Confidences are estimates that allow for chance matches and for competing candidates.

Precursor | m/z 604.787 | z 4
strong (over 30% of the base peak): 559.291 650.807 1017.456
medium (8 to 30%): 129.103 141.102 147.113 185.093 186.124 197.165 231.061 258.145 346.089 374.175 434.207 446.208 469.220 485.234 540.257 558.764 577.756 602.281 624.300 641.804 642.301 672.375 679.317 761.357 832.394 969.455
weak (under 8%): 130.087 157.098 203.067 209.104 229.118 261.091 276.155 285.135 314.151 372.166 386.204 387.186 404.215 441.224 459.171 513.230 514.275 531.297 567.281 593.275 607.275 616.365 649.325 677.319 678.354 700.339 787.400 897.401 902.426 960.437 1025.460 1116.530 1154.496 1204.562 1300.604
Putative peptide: [Carbamidomethyl]-KMEIIDDDVPSFHAHGYQEK
Confidence: likely, 70%
Alternatives: K[Carbamidomethyl]MEIIDDDVPSFHAHGYQEK (long shot, 10%)
Observed mass: 2415.119 Da
Fragment assignments, assuming the first: 129.103: y1-H2O, 130.087: y1-NH3, 147.113: y1, 157.098: int(PS-CO), 185.093: int(PS), 186.124: b1, 203.067: int(DD-CO), 209.104: int(HA), 229.118: int(ID), 231.061: int(DD), 258.145: y2-H2O, 261.091: int(ME), 276.155: y2, 285.135: int(FH), 346.089: int(DDD), 372.166: int(SFH), 374.175: int(MEI), 386.204: y3-H2O, 387.186: y3-NH3, 404.215: y3, 434.207: y11+++, 446.208: b3, 459.171: int(IDDD), 469.220: int(PSFH), 485.234: y8++, 531.297: a4, 540.257: int(PSFHA), 558.764: b9++, 559.291: b4, 567.281: y4, 593.275: y10-H2O++, 602.281: y10++, 607.275: y5-NH3, 624.300: y5, 641.804: b11-H2O++, 642.301: b11-NH3++, 650.807: b11++, 672.375: b5, 677.319: int(PSFHAH), 700.339: y12++, 761.357: y6, 787.400: b6, 832.394: y7, 902.426: b7, 969.455: y8, 1017.456: b8, 1116.530: b9, 1300.604: b11

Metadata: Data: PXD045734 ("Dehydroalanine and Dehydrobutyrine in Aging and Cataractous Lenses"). Source species: Homo sapiens. Conditions of this sample: material: lens fiber cells; extract: urea-insoluble fraction. Digestion of the proteins employed trypsin. Instrument and fragmentation method: Q Exactive, HCD.